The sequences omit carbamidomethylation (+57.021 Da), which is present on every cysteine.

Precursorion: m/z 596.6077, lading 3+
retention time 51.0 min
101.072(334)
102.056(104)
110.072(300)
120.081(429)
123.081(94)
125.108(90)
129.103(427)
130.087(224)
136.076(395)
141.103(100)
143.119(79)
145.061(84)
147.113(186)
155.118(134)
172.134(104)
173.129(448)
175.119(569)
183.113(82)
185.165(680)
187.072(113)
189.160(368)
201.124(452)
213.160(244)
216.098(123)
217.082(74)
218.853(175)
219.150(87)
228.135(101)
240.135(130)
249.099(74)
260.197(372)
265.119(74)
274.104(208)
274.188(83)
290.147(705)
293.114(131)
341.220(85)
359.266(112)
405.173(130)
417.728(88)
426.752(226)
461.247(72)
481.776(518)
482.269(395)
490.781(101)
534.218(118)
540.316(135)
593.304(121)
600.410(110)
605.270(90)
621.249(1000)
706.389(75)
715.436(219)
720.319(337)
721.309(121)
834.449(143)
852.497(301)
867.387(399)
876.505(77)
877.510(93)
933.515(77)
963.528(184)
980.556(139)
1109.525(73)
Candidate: LSGEYEK(gg)FVSEDDR
Probability correct: 0.99
Formula: C76H114N20O30
Calculated monoisotopic mass: 1786.8010 Da
Matched intensity: 40%
Bonds covered: 9 of 13
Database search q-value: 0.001
Protein: Heat shock 70 kDa protein 4 (HSPA4, P34932)
Residues: 632-645
Taxon: Homo sapiens
Stretches of unproven order: L1-S2, G3-E6
Matched peaks: 175.119 is y1, 290.147 is y2, 405.173 is y3, 534.218 is y4, 621.249 is y5, 720.319 is y6, 867.387 is y7, 1109.525 is y8, 201.124 is b2, 183.113 is b2-H2O, 240.135 is b3-H2O, 173.129 is a2, 274.104 is int SGE, 102.056 is immonium E, 120.081 is immonium F, 136.076 is immonium Y

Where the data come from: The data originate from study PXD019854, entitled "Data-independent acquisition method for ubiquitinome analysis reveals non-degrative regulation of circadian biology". The analysed material came from Homo sapiens. Proteolysis: trypsin. Note that the data were acquired on Q Exactive with HCD fragmentation.